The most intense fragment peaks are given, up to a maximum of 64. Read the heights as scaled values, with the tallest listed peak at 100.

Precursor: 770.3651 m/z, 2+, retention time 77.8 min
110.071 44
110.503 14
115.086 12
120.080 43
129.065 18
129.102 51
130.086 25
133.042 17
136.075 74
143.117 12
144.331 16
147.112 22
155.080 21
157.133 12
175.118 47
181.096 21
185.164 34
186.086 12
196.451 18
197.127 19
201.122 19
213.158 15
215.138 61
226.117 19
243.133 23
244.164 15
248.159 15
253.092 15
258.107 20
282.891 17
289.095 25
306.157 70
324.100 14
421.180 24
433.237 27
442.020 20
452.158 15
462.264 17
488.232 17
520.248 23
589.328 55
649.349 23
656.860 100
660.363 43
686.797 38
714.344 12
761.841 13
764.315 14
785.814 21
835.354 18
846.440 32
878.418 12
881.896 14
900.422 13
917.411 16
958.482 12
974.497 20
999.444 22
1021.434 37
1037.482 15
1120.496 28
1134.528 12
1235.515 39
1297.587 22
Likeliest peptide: EIYC(cam)QWAGVGQTK
ID confidence: confident
Modifications: carbamidomethylation on C4; Elemental formula: C68H102N18O21S; Calculated monoisotopic mass: 1538.7188 Da; Cleavages seen: 9 of 12; Protein's organism: Sparus aurata; Neutral mass: 1538.716 Da
Matched peaks: 136.075 Y immonium | 215.138 a2 | 589.328 y6 | 129.102 y1-H2O | 660.363 y7 | 846.440 y8 | 433.237 y4 | 130.086 y1-NH3 | 243.133 b2 | 1297.587 y11 | 147.112 y1 | 974.497 y9 | 133.042 C(cam) immonium | 452.158 int YC(cam)Q | 248.159 y2 | 761.841 parent-NH3²⁺ | 1134.528 y10

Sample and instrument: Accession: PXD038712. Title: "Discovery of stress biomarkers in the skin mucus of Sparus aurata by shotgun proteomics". Sample from Sparus aurata. Sample conditions: material: skin mucus; treatment: repeated net-handling. Enzymatic digestion was performed using trypsin. Spectrometer: Q Exactive.